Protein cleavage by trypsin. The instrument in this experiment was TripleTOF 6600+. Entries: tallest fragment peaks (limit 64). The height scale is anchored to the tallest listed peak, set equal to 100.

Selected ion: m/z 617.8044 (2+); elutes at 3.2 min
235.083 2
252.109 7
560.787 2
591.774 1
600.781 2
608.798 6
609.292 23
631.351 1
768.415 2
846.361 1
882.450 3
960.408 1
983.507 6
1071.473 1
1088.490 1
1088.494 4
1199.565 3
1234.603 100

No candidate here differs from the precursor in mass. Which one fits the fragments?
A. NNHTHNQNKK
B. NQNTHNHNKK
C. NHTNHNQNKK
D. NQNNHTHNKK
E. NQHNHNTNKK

C

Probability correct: 0.99
Annotation: 1234.603 prec, 609.292 prec-NH3^2, 252.109 b_2, 608.798 prec-H2O^2, 983.507 y_8, 1088.494 b_9, 882.450 y_7, 235.083 b_2-NH3, 560.787 y_9^2, 768.415 y_6, 1071.473 b_9-NH3, 631.351 y_5, 960.408 b_8, 846.361 b_7